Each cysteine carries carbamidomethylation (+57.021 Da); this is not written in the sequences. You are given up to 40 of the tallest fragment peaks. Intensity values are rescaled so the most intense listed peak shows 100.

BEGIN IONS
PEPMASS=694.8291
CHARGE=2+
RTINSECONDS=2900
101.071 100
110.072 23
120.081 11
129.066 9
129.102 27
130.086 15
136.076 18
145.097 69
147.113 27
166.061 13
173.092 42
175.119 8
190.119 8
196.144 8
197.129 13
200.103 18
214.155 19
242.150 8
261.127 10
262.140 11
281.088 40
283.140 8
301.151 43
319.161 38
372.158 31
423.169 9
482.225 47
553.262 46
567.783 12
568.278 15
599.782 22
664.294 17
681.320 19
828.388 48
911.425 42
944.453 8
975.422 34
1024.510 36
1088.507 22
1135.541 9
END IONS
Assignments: {"147.11": "y1+ +K", "262.14": "y2+ +D", "319.16": "y3+ +G", "482.23": "y4+ +Y", "553.26": "y5+ +A", "681.32": "y6+ +Q", "828.39": "y7+ +F", "975.42": "y8+ +M[Oxidation]", "1088.51": "y9+ +I", "173.09": "b2+ +TA", "301.15": "b3+ +Q", "129.10": "y1-H2O+", "130.09": "y1-NH3+", "664.29": "y6-NH3+", "911.43": "y8-CH4SO+", "1024.51": "y9-CH4SO+", "599.78": "y10-H2O++", "283.14": "b3-H2O+", "145.10": "a2+", "200.10": "AQ internal", "214.16": "QI-CO internal", "242.15": "QI internal", "261.13": "IM[Oxidation] internal", "423.17": "M[Oxidation]FQ internal", "101.07": "Imm-Q", "120.08": "Imm-F", "136.08": "Imm-Y"}
Matches:
- TAQIM[Oxidation]FQAYGDK (0.99)
Modifications: oxidation on M5
Molecular formula: C61H93N15O20S
Theoretical neutral mass: 1387.6442 Da
Protein match: Acetyl-CoA carboxylase 1 (ACACA, Q13085)
Position in protein: 1553-1564
Protein's organism: Homo sapiens

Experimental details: Organism(s): Homo sapiens. Experimental condition: strain: VCaP; material: prostate cancer cell line. The digest was prepared with trypsin. Spectra were acquired by HCD fragmentation; the instrument was Q Exactive Plus.